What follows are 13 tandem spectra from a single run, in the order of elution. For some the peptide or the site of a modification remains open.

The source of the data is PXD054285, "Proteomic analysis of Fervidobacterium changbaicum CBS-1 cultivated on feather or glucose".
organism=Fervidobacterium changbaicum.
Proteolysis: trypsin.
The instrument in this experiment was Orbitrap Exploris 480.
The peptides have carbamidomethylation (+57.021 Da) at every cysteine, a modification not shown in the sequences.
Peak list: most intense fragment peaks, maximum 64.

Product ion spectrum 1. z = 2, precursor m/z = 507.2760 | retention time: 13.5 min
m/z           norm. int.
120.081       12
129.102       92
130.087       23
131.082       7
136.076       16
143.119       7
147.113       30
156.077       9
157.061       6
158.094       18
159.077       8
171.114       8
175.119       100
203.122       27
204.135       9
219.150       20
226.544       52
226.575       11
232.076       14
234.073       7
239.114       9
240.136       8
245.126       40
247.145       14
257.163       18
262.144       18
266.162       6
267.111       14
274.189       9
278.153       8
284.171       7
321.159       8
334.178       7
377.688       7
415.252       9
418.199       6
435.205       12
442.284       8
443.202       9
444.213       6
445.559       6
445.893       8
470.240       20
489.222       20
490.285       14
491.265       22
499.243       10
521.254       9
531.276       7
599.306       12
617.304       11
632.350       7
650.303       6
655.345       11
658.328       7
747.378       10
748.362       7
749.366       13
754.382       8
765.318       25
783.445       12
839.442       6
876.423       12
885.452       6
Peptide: MVKEELHK
Assignment confidence: very likely
Modifications: none; Species: Fervidobacterium changbaicum; Neutral mass: 1012.537 Da
Peak identities:
| m/z | ion |
|---|---|
| 147.113 | y1+ |
| 284.171 | y2+ |
| 655.345 | y5+ |
| 783.445 | y6+ |
| 617.304 | b5+ |
| 129.102 | y1-H2O+ |
| 130.087 | y1-NH3+ |
| 266.162 | y2-H2O+ |
| 470.240 | b4-H2O+ |
| 203.122 | a2+ |

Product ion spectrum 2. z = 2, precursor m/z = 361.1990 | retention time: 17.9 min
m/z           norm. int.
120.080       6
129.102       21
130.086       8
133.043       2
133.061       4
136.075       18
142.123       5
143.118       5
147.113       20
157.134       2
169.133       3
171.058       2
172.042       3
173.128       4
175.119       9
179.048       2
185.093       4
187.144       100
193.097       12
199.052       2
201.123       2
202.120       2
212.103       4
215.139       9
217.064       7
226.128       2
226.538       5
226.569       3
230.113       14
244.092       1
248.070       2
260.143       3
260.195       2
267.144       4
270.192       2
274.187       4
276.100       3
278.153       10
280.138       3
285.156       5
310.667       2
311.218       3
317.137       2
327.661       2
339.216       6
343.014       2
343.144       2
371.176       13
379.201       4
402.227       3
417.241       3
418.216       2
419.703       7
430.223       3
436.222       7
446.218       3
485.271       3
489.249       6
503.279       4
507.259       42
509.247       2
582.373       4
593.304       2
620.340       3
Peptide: TIAGTMK
Assignment confidence: near certain
Modifications: none; Species: Fervidobacterium changbaicum; Neutral mass: 720.383 Da
Peak identities:
| m/z | ion |
|---|---|
| 147.113 | y1+ |
| 278.153 | y2+ |
| 379.201 | y3+ |
| 436.222 | y4+ |
| 507.259 | y5+ |
| 620.340 | y6+ |
| 215.139 | b2+ |
| 129.102 | y1-H2O+ |
| 130.086 | y1-NH3+ |
| 260.143 | y2-H2O+ |
| 489.249 | y5-H2O+ |
| 187.144 | a2+ |
| 212.103 | internal AGT-H2O |
| 230.113 | internal AGT |

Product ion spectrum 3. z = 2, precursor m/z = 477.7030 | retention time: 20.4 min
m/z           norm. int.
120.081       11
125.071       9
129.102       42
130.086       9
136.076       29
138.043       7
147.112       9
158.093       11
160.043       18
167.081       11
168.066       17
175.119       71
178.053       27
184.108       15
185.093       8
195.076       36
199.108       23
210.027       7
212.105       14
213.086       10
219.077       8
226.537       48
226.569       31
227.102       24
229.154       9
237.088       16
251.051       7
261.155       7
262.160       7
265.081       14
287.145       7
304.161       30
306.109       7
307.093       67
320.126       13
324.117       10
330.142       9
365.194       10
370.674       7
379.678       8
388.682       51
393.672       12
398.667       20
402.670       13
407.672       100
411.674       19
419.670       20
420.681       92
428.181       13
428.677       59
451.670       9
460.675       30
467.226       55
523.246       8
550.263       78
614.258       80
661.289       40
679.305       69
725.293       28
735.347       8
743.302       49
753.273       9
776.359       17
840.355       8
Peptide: NPEM[+15.9949]YER
Assignment confidence: near certain
Modifications: oxidation on M4; Species: Fervidobacterium changbaicum; Neutral mass: 953.391 Da
Peak identities:
| m/z | ion |
|---|---|
| 175.119 | y1+ |
| 304.161 | y2+ |
| 467.226 | y3+ |
| 614.258 | y4+ |
| 743.302 | y5+ |
| 840.355 | y6+ |
| 420.681 | y6++ |
| 212.105 | b2+ |
| 158.093 | y1-NH3+ |
| 550.263 | y4-CH4SO+ |
| 679.305 | y5-CH4SO+ |
| 725.293 | y5-H2O+ |
| 776.359 | y6-CH4SO+ |
| 388.682 | y6-CH4SO++ |
| 411.674 | y6-H2O++ |
| 195.076 | b2-NH3+ |
| 324.117 | b3-NH3+ |
| 184.108 | a2+ |
| 136.076 | immonium Y |

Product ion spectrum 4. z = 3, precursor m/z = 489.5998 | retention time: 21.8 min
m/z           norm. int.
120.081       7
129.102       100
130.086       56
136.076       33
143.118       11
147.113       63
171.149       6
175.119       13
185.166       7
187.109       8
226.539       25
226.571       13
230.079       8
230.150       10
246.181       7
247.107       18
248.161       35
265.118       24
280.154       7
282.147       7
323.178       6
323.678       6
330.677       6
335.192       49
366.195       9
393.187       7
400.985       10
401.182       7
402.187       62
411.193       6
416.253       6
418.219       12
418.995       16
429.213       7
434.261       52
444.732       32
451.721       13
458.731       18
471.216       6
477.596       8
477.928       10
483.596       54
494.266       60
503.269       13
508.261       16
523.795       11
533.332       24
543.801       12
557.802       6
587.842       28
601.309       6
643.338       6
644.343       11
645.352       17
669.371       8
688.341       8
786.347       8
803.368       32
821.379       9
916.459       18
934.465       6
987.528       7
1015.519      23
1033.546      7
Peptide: EYKREDLVVSTK
Assignment confidence: near certain
Modifications: none; Species: Fervidobacterium changbaicum; Neutral mass: 1465.778 Da
Peak identities:
| m/z | ion |
|---|---|
| 147.113 | y1+ |
| 248.161 | y2+ |
| 335.192 | y3+ |
| 434.261 | y4+ |
| 533.332 | y5+ |
| 523.795 | y9++ |
| 587.842 | y10++ |
| 669.371 | y11++ |
| 821.379 | b6+ |
| 411.193 | b6++ |
| 934.465 | b7+ |
| 129.102 | y1-H2O+ |
| 130.086 | y1-NH3+ |
| 230.150 | y2-H2O+ |
| 416.253 | y4-H2O+ |
| 280.154 | b4-H2O++ |
| 688.341 | b5-H2O+ |
| 803.368 | b6-H2O+ |
| 402.187 | b6-H2O++ |
| 916.459 | b7-H2O+ |
| 458.731 | b7-H2O++ |
| 1015.519 | b8-H2O+ |
| 508.261 | b8-H2O++ |
| 557.802 | b9-H2O++ |
| 601.309 | b10-H2O++ |
| 265.118 | a2+ |
| 483.596 | parent-H2O+++ |
| 187.109 | internal VS |
| 136.076 | immonium Y |

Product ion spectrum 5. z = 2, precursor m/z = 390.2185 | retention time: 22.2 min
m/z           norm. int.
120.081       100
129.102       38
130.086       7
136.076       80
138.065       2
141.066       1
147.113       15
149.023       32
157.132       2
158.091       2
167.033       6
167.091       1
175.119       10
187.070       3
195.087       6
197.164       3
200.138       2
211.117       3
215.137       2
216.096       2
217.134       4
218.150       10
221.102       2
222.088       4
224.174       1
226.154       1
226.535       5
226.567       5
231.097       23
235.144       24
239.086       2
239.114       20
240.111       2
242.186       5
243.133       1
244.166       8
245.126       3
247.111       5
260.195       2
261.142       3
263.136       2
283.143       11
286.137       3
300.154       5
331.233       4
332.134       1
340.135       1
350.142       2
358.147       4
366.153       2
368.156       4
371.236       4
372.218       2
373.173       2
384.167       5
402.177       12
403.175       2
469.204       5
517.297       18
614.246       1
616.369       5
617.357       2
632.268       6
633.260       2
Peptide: YVGEIAK
Assignment confidence: very likely
Modifications: none; Species: Fervidobacterium changbaicum; Neutral mass: 778.422 Da
Peak identities:
| m/z | ion |
|---|---|
| 147.113 | y1+ |
| 218.150 | y2+ |
| 331.233 | y3+ |
| 517.297 | y5+ |
| 616.369 | y6+ |
| 263.136 | b2+ |
| 129.102 | y1-H2O+ |
| 130.086 | y1-NH3+ |
| 200.138 | y2-H2O+ |
| 245.126 | b2-H2O+ |
| 235.144 | a2+ |
| 286.137 | internal VGE |
| 300.154 | internal GEI |
| 136.076 | immonium Y |

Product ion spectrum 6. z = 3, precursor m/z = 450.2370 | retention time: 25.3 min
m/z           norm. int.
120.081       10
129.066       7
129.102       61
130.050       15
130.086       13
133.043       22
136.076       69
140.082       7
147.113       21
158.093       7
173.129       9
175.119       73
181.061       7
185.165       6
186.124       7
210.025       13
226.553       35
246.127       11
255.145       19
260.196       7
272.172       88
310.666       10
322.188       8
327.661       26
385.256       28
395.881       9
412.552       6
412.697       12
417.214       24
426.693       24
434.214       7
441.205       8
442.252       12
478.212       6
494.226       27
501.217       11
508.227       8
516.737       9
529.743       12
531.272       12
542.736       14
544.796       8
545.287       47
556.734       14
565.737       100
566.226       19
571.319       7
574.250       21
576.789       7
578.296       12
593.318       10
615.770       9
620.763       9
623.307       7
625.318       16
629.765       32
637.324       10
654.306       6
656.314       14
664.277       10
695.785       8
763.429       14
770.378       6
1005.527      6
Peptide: VPM[+15.9949]ELGKGTCIK
Assignment confidence: very likely
Modifications: oxidation on M3; Species: Fervidobacterium changbaicum; Neutral mass: 1347.689 Da
Peak identities:
| m/z | ion |
|---|---|
| 147.113 | y1+ |
| 260.196 | y2+ |
| 578.296 | y5+ |
| 576.789 | y10++ |
| 625.318 | y11++ |
| 417.214 | y11+++ |
| 129.102 | y1-H2O+ |
| 130.086 | y1-NH3+ |
| 593.318 | y11-CH4SO++ |
| 133.043 | immonium C(cam) |

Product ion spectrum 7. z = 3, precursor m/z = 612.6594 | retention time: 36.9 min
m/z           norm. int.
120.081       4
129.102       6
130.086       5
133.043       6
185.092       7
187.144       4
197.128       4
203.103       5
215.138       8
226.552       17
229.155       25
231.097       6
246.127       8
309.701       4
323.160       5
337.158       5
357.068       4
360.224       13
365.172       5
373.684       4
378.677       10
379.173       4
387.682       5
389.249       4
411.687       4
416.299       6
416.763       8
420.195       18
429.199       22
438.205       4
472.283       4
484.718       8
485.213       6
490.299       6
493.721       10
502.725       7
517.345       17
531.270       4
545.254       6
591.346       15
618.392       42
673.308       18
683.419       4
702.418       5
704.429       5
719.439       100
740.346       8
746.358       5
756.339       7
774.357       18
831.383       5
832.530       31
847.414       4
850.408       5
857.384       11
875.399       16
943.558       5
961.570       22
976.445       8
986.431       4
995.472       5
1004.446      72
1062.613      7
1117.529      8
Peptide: CLRDQTTEITTTLRK
Assignment confidence: near certain
Modifications: only the fixed ones; Species: Fervidobacterium changbaicum; Neutral mass: 1834.956 Da
Peak identities:
| m/z | ion |
|---|---|
| 416.299 | y3+ |
| 517.345 | y4+ |
| 618.392 | y5+ |
| 309.701 | y5++ |
| 719.439 | y6+ |
| 360.224 | y6++ |
| 832.530 | y7+ |
| 416.763 | y7++ |
| 961.570 | y8+ |
| 1062.613 | y9+ |
| 545.254 | b4+ |
| 673.308 | b5+ |
| 337.158 | b5++ |
| 774.357 | b6+ |
| 387.682 | b6++ |
| 875.399 | b7+ |
| 438.205 | b7++ |
| 1004.446 | b8+ |
| 502.725 | b8++ |
| 1117.529 | b9+ |
| 129.102 | y1-H2O+ |
| 130.086 | y1-NH3+ |
| 702.418 | y6-NH3+ |
| 943.558 | y8-H2O+ |
| 472.283 | y8-H2O++ |
| 756.339 | b6-H2O+ |
| 378.677 | b6-H2O++ |
| 379.173 | b6-NH3++ |
| 857.384 | b7-H2O+ |
| 429.199 | b7-H2O++ |
| 986.431 | b8-H2O+ |
| 493.721 | b8-H2O++ |
| 133.043 | a1+ |
| 246.127 | a2+ |
| 746.358 | a6+ |
| 847.414 | a7+ |
| 976.445 | a8+ |
| 185.092 | internal TT-H2O |
| 187.144 | internal IT-CO |
| 197.128 | internal IT-H2O |
| 203.103 | internal TT |
| 215.138 | internal IT |
| 231.097 | internal TE |

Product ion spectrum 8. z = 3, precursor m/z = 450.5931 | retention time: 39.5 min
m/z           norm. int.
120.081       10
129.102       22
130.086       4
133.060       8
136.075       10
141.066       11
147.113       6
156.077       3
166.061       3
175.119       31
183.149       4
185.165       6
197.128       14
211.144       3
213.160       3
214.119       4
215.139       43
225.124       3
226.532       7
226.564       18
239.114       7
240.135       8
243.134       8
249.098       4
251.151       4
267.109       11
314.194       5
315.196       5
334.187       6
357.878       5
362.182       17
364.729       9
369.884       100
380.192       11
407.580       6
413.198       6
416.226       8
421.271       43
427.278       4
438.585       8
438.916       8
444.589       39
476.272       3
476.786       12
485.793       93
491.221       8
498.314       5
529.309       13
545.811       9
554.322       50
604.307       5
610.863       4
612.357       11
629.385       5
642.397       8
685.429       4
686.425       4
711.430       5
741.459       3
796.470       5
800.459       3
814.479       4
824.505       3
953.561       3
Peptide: ELHELVNAIRR
Assignment confidence: near certain
Modifications: none; Species: Fervidobacterium changbaicum; Neutral mass: 1348.757 Da
Peak identities:
| m/z | ion |
|---|---|
| 175.119 | y1+ |
| 629.385 | y5+ |
| 315.196 | y5++ |
| 364.729 | y6++ |
| 421.271 | y7++ |
| 485.793 | y8++ |
| 554.322 | y9++ |
| 369.884 | y9+++ |
| 610.863 | y10++ |
| 407.580 | y10+++ |
| 243.134 | b2+ |
| 380.192 | b3+ |
| 314.194 | y2-NH3+ |
| 427.278 | y3-NH3+ |
| 498.314 | y4-NH3+ |
| 612.357 | y5-NH3+ |
| 711.430 | y6-NH3+ |
| 824.505 | y7-NH3+ |
| 953.561 | y8-NH3+ |
| 476.786 | y8-H2O++ |
| 545.811 | y9-NH3++ |
| 225.124 | b2-H2O+ |
| 362.182 | b3-H2O+ |
| 491.221 | b4-H2O+ |
| 604.307 | b5-H2O+ |
| 215.139 | a2+ |
| 444.589 | parent-H2O+++ |
| 185.165 | internal LV-CO |
| 213.160 | internal LV |
| 214.119 | internal VN |
| 239.114 | internal HE-CO |
| 249.098 | internal HE-H2O |
| 251.151 | internal LH |
| 267.109 | internal HE |

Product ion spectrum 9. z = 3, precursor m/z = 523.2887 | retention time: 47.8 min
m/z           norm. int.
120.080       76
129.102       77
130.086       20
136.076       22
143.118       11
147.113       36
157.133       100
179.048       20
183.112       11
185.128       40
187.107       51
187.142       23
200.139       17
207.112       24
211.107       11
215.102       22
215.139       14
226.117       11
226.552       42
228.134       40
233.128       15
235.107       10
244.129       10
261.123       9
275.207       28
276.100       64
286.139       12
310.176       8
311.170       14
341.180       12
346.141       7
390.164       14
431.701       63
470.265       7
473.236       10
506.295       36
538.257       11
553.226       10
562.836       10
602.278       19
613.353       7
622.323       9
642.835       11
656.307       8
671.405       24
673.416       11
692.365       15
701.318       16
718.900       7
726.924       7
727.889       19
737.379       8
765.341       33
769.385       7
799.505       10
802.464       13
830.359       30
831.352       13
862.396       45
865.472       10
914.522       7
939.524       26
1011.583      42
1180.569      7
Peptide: IAVDMVHEGLIDKK
Assignment confidence: near certain
Modifications: none; Species: Fervidobacterium changbaicum; Neutral mass: 1566.844 Da
Peak identities:
| m/z | ion |
|---|---|
| 147.113 | y1+ |
| 275.207 | y2+ |
| 673.416 | y6+ |
| 802.464 | y7+ |
| 939.524 | y8+ |
| 470.265 | y8++ |
| 642.835 | y11++ |
| 692.365 | y12++ |
| 727.889 | y13++ |
| 185.128 | b2+ |
| 129.102 | y1-H2O+ |
| 130.086 | y1-NH3+ |
| 187.107 | y3-NH3++ |
| 157.133 | a2+ |
| 286.139 | internal AVD |
| 346.141 | internal VDM |
Probably co-isolated: INLTLPDKPGELKK/3 at m/z 522.65, with b2+ 228.134, y6+ 671.405, y7+ 799.505, y8+ 914.522, y9+ 1011.583

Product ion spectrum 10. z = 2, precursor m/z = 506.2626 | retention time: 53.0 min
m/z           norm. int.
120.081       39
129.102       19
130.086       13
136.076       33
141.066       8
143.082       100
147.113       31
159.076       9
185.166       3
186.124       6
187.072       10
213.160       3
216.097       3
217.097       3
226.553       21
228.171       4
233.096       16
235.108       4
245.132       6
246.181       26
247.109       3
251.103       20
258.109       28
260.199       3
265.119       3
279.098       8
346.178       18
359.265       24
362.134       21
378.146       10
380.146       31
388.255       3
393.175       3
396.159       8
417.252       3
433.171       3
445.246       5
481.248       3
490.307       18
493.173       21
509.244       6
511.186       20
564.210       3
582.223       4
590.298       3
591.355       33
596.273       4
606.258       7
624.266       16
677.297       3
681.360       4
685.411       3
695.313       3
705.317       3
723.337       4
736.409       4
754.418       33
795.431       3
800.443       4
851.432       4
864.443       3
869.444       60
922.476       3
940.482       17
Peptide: AADYTMLVK
Assignment confidence: toss-up
Alternatives: AADYTMIVK - toss-up
Neutral mass: 1010.511 Da
Peak identities (top candidate):
| m/z | ion |
|---|---|
| 147.113 | y1+ |
| 246.181 | y2+ |
| 359.265 | y3+ |
| 490.307 | y4+ |
| 591.355 | y5+ |
| 754.418 | y6+ |
| 869.444 | y7+ |
| 940.482 | y8+ |
| 143.082 | b2+ |
| 258.109 | b3+ |
| 129.102 | y1-H2O+ |
| 130.086 | y1-NH3+ |
| 228.171 | y2-H2O+ |
| 736.409 | y6-H2O+ |
| 851.432 | y7-H2O+ |
| 922.476 | y8-H2O+ |
| 159.076 | internal AD-CO |
| 185.166 | internal LV-CO |
| 187.072 | internal AD |
| 213.160 | internal LV |
| 233.096 | internal TM |
| 245.132 | internal ML |
| 247.109 | internal YT-H2O |
| 251.103 | internal DY-CO |
| 265.119 | internal YT |
| 279.098 | internal DY |
| 346.178 | internal TML |
| 362.134 | internal DYT-H2O |
| 378.146 | internal YTM-H2O |
| 380.146 | internal DYT |
| 396.159 | internal YTM |
| 445.246 | internal TMLV |
| 509.244 | internal YTML |
| 511.186 | internal DYTM |
| 136.076 | immonium Y |

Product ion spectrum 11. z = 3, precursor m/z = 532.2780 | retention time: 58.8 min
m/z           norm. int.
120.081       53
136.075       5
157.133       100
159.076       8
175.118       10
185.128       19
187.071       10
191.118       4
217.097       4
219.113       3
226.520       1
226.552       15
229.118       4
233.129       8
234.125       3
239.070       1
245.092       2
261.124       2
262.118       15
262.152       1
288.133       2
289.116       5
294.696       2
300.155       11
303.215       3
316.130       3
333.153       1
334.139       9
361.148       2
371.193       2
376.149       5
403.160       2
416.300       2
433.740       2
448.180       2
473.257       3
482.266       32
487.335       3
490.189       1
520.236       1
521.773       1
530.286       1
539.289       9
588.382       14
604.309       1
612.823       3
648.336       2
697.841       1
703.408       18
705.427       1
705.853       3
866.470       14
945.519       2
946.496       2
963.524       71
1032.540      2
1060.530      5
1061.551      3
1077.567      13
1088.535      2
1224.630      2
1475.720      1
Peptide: AIDAFNPYDTAIKR
Assignment confidence: near certain
Modifications: none; Species: Fervidobacterium changbaicum; Neutral mass: 1593.812 Da
Peak identities:
| m/z | ion |
|---|---|
| 175.118 | y1+ |
| 303.215 | y2+ |
| 416.300 | y3+ |
| 487.335 | y4+ |
| 588.382 | y5+ |
| 294.696 | y5++ |
| 703.408 | y6+ |
| 866.470 | y7+ |
| 433.740 | y7++ |
| 963.524 | y8+ |
| 482.266 | y8++ |
| 1077.567 | y9+ |
| 539.289 | y9++ |
| 1224.630 | y10+ |
| 612.823 | y10++ |
| 648.336 | y11++ |
| 705.853 | y12++ |
| 185.128 | b2+ |
| 300.155 | b3+ |
| 371.193 | b4+ |
| 945.519 | y8-H2O+ |
| 946.496 | y8-NH3+ |
| 473.257 | y8-H2O++ |
| 530.286 | y9-H2O++ |
| 604.309 | y10-NH3++ |
| 157.133 | a2+ |
| 159.076 | internal DA-CO |
| 187.071 | internal DA |
| 191.118 | internal AF-CO |
| 219.113 | internal AF |
| 229.118 | internal ID |
| 233.129 | internal PY-CO |
| 234.125 | internal FN-CO |
| 261.124 | internal PY |
| 262.118 | internal FN |
| 333.153 | internal AFN |
| 334.139 | internal DAF |
| 376.149 | internal PYD |
| 448.180 | internal DAFN |
| 120.081 | immonium F |
| 136.075 | immonium Y |

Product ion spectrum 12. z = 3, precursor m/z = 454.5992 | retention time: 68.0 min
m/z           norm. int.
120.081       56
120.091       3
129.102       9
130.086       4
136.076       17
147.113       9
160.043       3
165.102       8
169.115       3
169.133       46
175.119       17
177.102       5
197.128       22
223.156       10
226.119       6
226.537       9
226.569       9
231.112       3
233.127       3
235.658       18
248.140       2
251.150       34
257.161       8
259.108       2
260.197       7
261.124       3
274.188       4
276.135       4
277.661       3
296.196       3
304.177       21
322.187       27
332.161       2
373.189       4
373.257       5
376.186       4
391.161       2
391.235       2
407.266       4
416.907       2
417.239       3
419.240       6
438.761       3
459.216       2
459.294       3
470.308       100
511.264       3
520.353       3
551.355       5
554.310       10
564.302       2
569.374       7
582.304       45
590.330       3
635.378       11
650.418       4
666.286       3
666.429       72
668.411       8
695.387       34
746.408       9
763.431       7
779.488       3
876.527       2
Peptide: LPQFPEVYKLK
Assignment confidence: very likely
Modifications: none; Species: Fervidobacterium changbaicum; Neutral mass: 1360.776 Da
Peak identities:
| m/z | ion |
|---|---|
| 147.113 | y1+ |
| 260.197 | y2+ |
| 551.355 | y4+ |
| 650.418 | y5+ |
| 876.527 | y7+ |
| 438.761 | y7++ |
| 416.907 | y10+++ |
| 129.102 | y1-H2O+ |
| 130.086 | y1-NH3+ |
| 120.081 | immonium F |
| 136.076 | immonium Y |
| 417.239 | y10+++ iso1 |
Probably co-isolated: HLAPYLPVPVVR/3 at m/z 454.27, with y1+ 175.119, b2+ 251.150, y2+ 274.188, b3+ 322.187, y3+ 373.257, b4+ 419.240, y4+ 470.308, y5+ 569.374, b5+ 582.304, y6+ 666.429, b6+ 695.387

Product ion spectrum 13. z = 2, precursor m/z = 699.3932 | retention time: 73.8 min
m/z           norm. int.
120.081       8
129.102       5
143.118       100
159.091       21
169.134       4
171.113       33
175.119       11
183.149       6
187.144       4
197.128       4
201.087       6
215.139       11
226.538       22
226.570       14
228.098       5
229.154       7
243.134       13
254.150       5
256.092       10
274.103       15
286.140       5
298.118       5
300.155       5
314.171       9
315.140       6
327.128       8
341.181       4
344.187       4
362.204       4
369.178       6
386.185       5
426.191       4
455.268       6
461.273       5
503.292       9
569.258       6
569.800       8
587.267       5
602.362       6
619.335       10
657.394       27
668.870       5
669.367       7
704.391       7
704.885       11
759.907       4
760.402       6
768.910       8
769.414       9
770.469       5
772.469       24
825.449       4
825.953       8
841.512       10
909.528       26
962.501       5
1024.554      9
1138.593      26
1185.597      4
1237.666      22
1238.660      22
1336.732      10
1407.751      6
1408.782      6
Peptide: IEWQAIPVVQSK
Assignment confidence: very likely
Modifications: none; Species: Fervidobacterium changbaicum; Neutral mass: 1396.772 Da
Peak identities:
| m/z | ion |
|---|---|
| 362.204 | y3+ |
| 461.273 | y4+ |
| 657.394 | y6+ |
| 770.469 | y7+ |
| 841.512 | y8+ |
| 243.134 | b2+ |
| 129.102 | y1-H2O+ |
| 215.139 | a2+ |
| 159.091 | immonium W |
Probably co-isolated: AVDGTIEAVVNDHGLVQVTR/3 at m/z 698.37, with b2+ 171.113, y1+ 175.119, b3+ 286.140, y4+ 503.292, y5+ 602.362, y7+ 772.469, y8+ 909.528, y9+ 1024.554, y10+ 1138.593, y11+ 1237.666, y12+ 1336.732